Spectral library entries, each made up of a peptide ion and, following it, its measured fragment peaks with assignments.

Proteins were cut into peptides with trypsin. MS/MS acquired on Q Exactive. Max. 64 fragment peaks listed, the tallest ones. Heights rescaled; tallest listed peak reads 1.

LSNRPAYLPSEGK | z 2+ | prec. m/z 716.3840
104.046 ... 0.058; 129.102 ... 0.337 "y1-H2O"; 130.087 ... 0.076 "y1-NH3"; 136.076 ... 1.000 "immonium Y"; 144.065 ... 0.104
147.113 ... 0.313 "y1"; 175.119 ... 0.060; 186.123 ... 0.077 "y2-H2O"; 189.087 ... 0.220 "internal SE-CO"; 199.071 ... 0.051 "internal SE-H2O"
204.135 ... 0.527 "y2"; 215.139 ... 0.161; 217.082 ... 0.217 "internal SE"; 229.093 ... 0.067; 243.133 ... 0.177
249.055 ... 0.052; 250.988 ... 0.584; 267.063 ... 0.231; 296.124 ... 0.056; 308.090 ... 0.649
315.166 ... 0.068 "b3"; 333.177 ... 0.080 "y3"; 336.118 ... 0.265; 362.133 ... 0.098; 428.455 ... 0.050
471.267 ... 0.103 "b4"; 473.958 ... 0.056; 475.252 ... 0.056; 499.252 ... 0.082 "y5-H2O"; 517.263 ... 0.727 "y5"
535.221 ... 0.063; 535.727 ... 0.067; 597.196 ... 0.061; 608.314 ... 0.078; 631.351 ... 0.059
640.273 ... 0.057; 649.278 ... 0.072; 649.777 ... 0.179; 707.878 ... 0.091 "precursor-NH3^2"; 712.227 ... 0.077
718.254 ... 0.069; 757.381 ... 0.164; 783.263 ... 0.423; 784.253 ... 0.089; 802.415 ... 0.174 "b7"
882.328 ... 0.158; 887.501 ... 0.224; 888.509 ... 0.226; 915.508 ... 0.856 "b8"; 958.546 ... 0.059
961.510 ... 0.061 "y9"; 997.360 ... 0.093; 1053.378 ... 0.050; 1054.386 ... 0.452; 1099.587 ... 0.067 "b10"
1100.575 ... 0.160 "y10-NH3"; 1104.506 ... 0.054; 1200.633 ... 0.081 "a11"; 1217.455 ... 0.096; 1228.622 ... 0.223 "b11"
1229.632 ... 0.266 "b11+i"; 1231.654 ... 0.068 "y11"; 1274.529 ... 0.075; 1286.657 ... 0.060
Chance of being right: 99%

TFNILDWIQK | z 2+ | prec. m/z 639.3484
94.262 ... 0.016; 101.071 ... 0.084 "immonium Q"; 102.128 ... 0.020; 109.102 ... 0.021; 110.071 ... 0.079
120.081 ... 0.175 "immonium F"; 129.102 ... 0.137 "y1-H2O"; 130.086 ... 0.083 "y1-NH3"; 136.076 ... 0.064; 141.341 ... 0.018
145.122 ... 0.024; 147.113 ... 0.098 "y1"; 159.092 ... 0.082 "immonium W"; 173.129 ... 0.019; 176.107 ... 0.023
200.140 ... 0.162 "internal NI-CO"; 209.129 ... 0.036; 221.129 ... 1.000 "a2"; 223.977 ... 0.038; 228.134 ... 0.037 "internal NI"
241.988 ... 0.358; 242.151 ... 0.025 "internal IQ"; 249.124 ... 0.279 "b2"; 250.988 ... 0.917; 257.161 ... 0.037 "y2-H2O"
258.144 ... 0.087 "y2-NH3"; 262.119 ... 0.075 "internal FN"; 275.172 ... 0.132 "y2"; 302.111 ... 0.023 "internal DW"; 308.089 ... 0.258
308.123 ... 0.031; 348.966 ... 0.026; 363.166 ... 0.222 "b3"; 366.976 ... 0.030; 367.762 ... 0.023
388.255 ... 0.083 "y3"; 399.997 ... 0.027; 415.198 ... 0.072 "internal LDW"; 427.009 ... 0.028; 456.245 ... 0.029 "internal NILD"
464.959 ... 0.236; 473.958 ... 0.086; 528.283 ... 0.034 "internal ILDW"; 537.346 ... 0.020; 560.172 ... 0.019
574.340 ... 0.127 "y4"; 575.332 ... 0.022; 642.326 ... 0.036; 682.409 ... 0.025; 689.357 ... 0.201 "y5"
710.171 ... 0.021; 716.438 ... 0.032; 725.386 ... 0.019; 778.399 ... 0.024; 802.446 ... 0.361 "y6"
843.282 ... 0.023; 884.464 ... 0.031; 915.524 ... 0.112 "y7"; 980.510 ... 0.025; 1012.539 ... 0.035 "y8-NH3"
1029.575 ... 0.276 "y8"; 1219.279 ... 0.022
Chance of being right: 99%

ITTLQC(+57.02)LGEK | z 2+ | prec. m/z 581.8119
82.570 ... 0.026; 84.045 ... 0.046 "immonium E-H2O"; 84.081 ... 0.244 "immonium K-NH3"; 86.097 ... 1.000 "immonium L/I"; 91.411 ... 0.026
92.514 ... 0.140; 101.071 ... 0.057 "immonium Q"; 101.729 ... 0.026; 102.055 ... 0.033 "immonium E"; 110.072 ... 0.128
112.087 ... 0.025; 120.081 ... 0.277; 129.103 ... 0.512 "y1-H2O"; 130.086 ... 0.035 "y1-NH3"; 136.076 ... 0.253
142.123 ... 0.034; 147.113 ... 0.138 "y1"; 159.092 ... 0.039; 167.055 ... 0.038; 169.133 ... 0.040
175.120 ... 0.060; 187.145 ... 0.456 "a2"; 197.129 ... 0.065 "b2-H2O"; 215.139 ... 0.354 "b2"; 226.155 ... 0.035
244.166 ... 0.119; 249.052 ... 0.161; 251.103 ... 0.034; 267.064 ... 0.195; 283.143 ... 0.044
298.176 ... 0.161 "b3-H2O"; 299.063 ... 0.067; 301.061 ... 0.055; 308.091 ... 0.144; 333.180 ... 0.042 "y3"
366.978 ... 0.233; 384.989 ... 0.052; 397.204 ... 0.034; 399.996 ... 0.038; 408.997 ... 0.044
417.036 ... 0.035; 427.011 ... 0.044; 446.261 ... 0.045 "y4"; 507.257 ... 0.115; 516.355 ... 0.036
564.290 ... 0.036; 606.299 ... 0.056 "y5"; 622.367 ... 0.035; 649.971 ... 0.035; 667.325 ... 0.038
716.881 ... 0.047; 722.337 ... 0.032; 734.350 ... 0.259 "y6"; 766.411 ... 0.113; 804.394 ... 0.065
847.432 ... 0.165 "y7"; 848.425 ... 0.043; 897.500 ... 0.208; 919.486 ... 0.038; 948.487 ... 0.363 "y8"
1049.529 ... 0.193 "y9"; 1050.519 ... 0.117
Chance of being right: 99%

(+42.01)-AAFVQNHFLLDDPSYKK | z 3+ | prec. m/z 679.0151
147.113 ... 0.078 "y1"; 169.097 ... 0.109; 171.113 ... 0.079; 171.150 ... 0.076; 175.119 ... 0.076
185.092 ... 0.345 "b2"; 191.118 ... 0.091; 199.181 ... 0.332; 201.123 ... 0.259; 209.103 ... 0.171
219.113 ... 0.079; 219.150 ... 0.086; 229.118 ... 0.167; 239.115 ... 0.109; 272.171 ... 0.239
304.165 ... 0.178 "a3"; 308.090 ... 0.672; 311.682 ... 0.097 "y5^2"; 332.160 ... 0.388 "b3"; 355.199 ... 0.098
366.130 ... 0.100; 579.281 ... 0.080; 612.839 ... 0.201; 617.988 ... 0.090; 622.359 ... 1.000 "y5"
626.309 ... 0.186; 656.698 ... 0.177; 661.302 ... 0.088; 694.725 ... 0.208; 737.378 ... 0.090 "y6"
739.382 ... 0.091; 747.939 ... 0.086; 750.325 ... 0.177; 758.412 ... 0.089; 794.401 ... 0.201 "y13-NH3^2"
802.908 ... 0.206 "y13^2"; 803.420 ... 0.149; 812.994 ... 0.077; 852.431 ... 0.744 "y14^2"; 854.426 ... 0.103
860.462 ... 0.082; 868.421 ... 0.179; 868.912 ... 0.102; 873.486 ... 0.078; 874.763 ... 0.087
908.443 ... 0.184; 925.977 ... 0.156 "y15^2"; 926.479 ... 0.295 "y15^2+i"; 927.520 ... 0.100; 932.481 ... 0.076
941.474 ... 0.078; 957.464 ... 0.094 "b8"; 961.500 ... 0.273 "y16^2"; 965.486 ... 0.201 "y8"; 984.535 ... 0.223
985.039 ... 0.348; 1059.571 ... 0.089; 1070.545 ... 0.079 "b9"; 1072.511 ... 0.079; 1078.575 ... 0.103 "y9"
1082.532 ... 0.183; 1224.682 ... 0.664; 1225.661 ... 0.380 "y10"; 1301.641 ... 0.089
Chance of being right: 99%

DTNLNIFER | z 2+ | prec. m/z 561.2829
84.045 ... 0.070 "immonium E-H2O"; 86.097 ... 1.000 "immonium L/I"; 87.056 ... 0.281 "immonium N"; 88.040 ... 0.211 "a1"; 88.076 ... 0.139
101.071 ... 0.069; 102.055 ... 0.043 "immonium E"; 110.072 ... 0.095; 120.081 ... 0.093 "immonium F"; 129.102 ... 0.038
130.066 ... 0.067; 144.066 ... 0.155; 159.092 ... 0.286; 171.077 ... 0.039; 175.119 ... 0.167 "y1"
183.112 ... 0.034; 187.108 ... 0.078; 189.087 ... 0.250 "a2"; 199.072 ... 0.144 "b2-H2O"; 200.140 ... 0.106 "internal NL-CO"
202.083 ... 0.059; 216.098 ... 0.064 "internal TN"; 217.082 ... 0.164 "b2"; 228.135 ... 0.102 "internal NL"; 250.988 ... 0.033
253.130 ... 0.041; 258.163 ... 0.051; 263.625 ... 0.039; 286.153 ... 0.041 "y2-H2O"; 304.162 ... 0.073 "y2"
313.114 ... 0.163 "b3-H2O"; 331.124 ... 0.166 "b3"; 400.197 ... 0.041; 414.694 ... 0.037; 439.720 ... 0.070
451.230 ... 0.271 "y3"; 475.238 ... 0.064; 510.757 ... 0.071; 554.273 ... 0.307; 564.315 ... 0.211 "y4"
596.348 ... 0.036; 603.807 ... 0.286; 653.340 ... 0.188; 661.331 ... 0.048 "y5-NH3"; 674.270 ... 0.038
678.358 ... 0.485 "y5"; 741.375 ... 0.068; 743.292 ... 0.124; 746.383 ... 0.125; 761.302 ... 0.098
783.969 ... 0.059; 791.441 ... 0.223 "y6"; 801.432 ... 0.035; 802.409 ... 0.046; 854.432 ... 0.033
856.376 ... 0.088; 874.391 ... 0.070; 878.432 ... 0.042; 888.456 ... 0.064 "y7-NH3"; 905.486 ... 0.227 "y7"
911.432 ... 0.038; 949.460 ... 0.038; 1017.505 ... 0.077; 1107.539 ... 0.054
Chance of being right: 99%

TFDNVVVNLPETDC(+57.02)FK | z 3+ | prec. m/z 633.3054
136.076 ... 0.027; 147.113 ... 0.018 "y1"; 186.124 ... 0.018 "internal NV-CO"; 199.108 ... 0.041 "internal PE-CO"; 200.139 ... 0.045
214.119 ... 0.115 "internal NV"; 217.138 ... 0.026; 221.129 ... 0.155 "a2"; 227.103 ... 0.046 "internal PE"; 230.077 ... 0.043 "internal DN"
249.124 ... 0.040 "b2"; 294.181 ... 0.025 "y2"; 308.089 ... 0.050; 313.188 ... 0.062 "internal NVV"; 328.150 ... 0.021 "internal PET"
329.147 ... 0.074 "internal DNV"; 338.667 ... 0.027; 364.150 ... 0.021 "b3"; 388.203 ... 0.021; 428.214 ... 0.025 "internal DNVV"
439.691 ... 0.035 "y7-H2O^2"; 443.178 ... 0.041 "internal PETD"; 448.695 ... 0.305 "y7^2"; 454.212 ... 0.092 "y3"; 476.217 ... 0.023 "internal FDNV"
478.193 ... 0.060 "b4"; 532.242 ... 0.036; 549.268 ... 0.041 "a5"; 559.253 ... 0.043 "b5-H2O"; 560.236 ... 0.072 "b5-NH3"
569.238 ... 0.050 "y4"; 577.263 ... 0.197 "b5"; 603.207 ... 0.039 "internal PETDC(+57.02)"; 631.310 ... 0.036; 641.293 ... 0.030
648.337 ... 0.021 "a6"; 658.320 ... 0.060 "b6-H2O"; 659.308 ... 0.093 "b6-NH3"; 670.287 ... 0.181 "y5"; 676.331 ... 0.141 "b6"
722.278 ... 0.026; 750.281 ... 0.023 "internal PETDC(+57.02)F"; 754.412 ... 0.025; 757.399 ... 0.023; 758.377 ... 0.043 "b7-NH3"
772.359 ... 0.026; 773.346 ... 0.030; 775.401 ... 0.061 "b7"; 781.315 ... 0.038 "y6-H2O"; 790.381 ... 0.025
799.330 ... 0.143 "y6"; 854.410 ... 0.019; 855.391 ... 0.019; 871.430 ... 0.020 "b8-H2O"; 872.420 ... 0.068 "b8-NH3"
878.370 ... 0.045 "y7-H2O"; 889.443 ... 0.077 "b8"; 896.384 ... 1.000 "y7"; 912.554 ... 0.017; 1002.529 ... 0.032 "b9"
1009.467 ... 0.046 "y8"; 1020.517 ... 0.034; 1123.511 ... 0.055 "y9"; 1222.581 ... 0.032 "y10"
Chance of being right: 99%